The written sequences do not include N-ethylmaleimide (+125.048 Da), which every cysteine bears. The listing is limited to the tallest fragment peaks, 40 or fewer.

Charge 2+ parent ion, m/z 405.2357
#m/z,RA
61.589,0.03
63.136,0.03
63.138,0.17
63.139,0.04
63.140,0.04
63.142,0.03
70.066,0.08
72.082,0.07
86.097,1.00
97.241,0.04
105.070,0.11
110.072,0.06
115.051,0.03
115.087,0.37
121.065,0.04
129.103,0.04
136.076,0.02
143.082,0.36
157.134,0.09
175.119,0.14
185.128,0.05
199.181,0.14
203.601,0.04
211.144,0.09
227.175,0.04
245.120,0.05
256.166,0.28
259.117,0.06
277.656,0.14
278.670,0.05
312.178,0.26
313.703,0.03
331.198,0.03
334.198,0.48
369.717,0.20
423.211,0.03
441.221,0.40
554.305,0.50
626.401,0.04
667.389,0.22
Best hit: AALLEHR
Probability correct: 99%
Mods: none
Chemical formula: C35H60N12O10
Calculated mass: 808.4555 Da
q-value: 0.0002
Neutral mass: 808.457 Da
Ion assignments:
ion	m/z
Imm-L/I	86.097
Imm-H	110.072
a2	115.087
b2	143.082
int(AL-CO)	157.134
y1	175.119
int(AL)	185.128
int(LL-CO)	199.181
int(LL)	227.175
b3	256.166
y4(2+)	277.656
y2	312.178
y5(2+)	334.198
y6(2+)	369.717
y3-H2O	423.211
y3	441.221
y4	554.305
y5	667.389

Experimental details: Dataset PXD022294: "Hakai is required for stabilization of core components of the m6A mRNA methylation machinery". The sample analysed here came from Drosophila melanogaster. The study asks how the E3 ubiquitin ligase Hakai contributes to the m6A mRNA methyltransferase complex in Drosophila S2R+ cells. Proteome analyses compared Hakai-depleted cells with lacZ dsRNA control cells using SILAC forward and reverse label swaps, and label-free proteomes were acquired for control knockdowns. Sample details: strain: S2R+; material: cells; silac mix: Hakai knockdown (heavy) vs lacZ control knockdown (light), forward. Proteins were cut into peptides with trypsin. The peptide ions were fragmented by HCD; the mass spectrometer was Q Exactive Plus.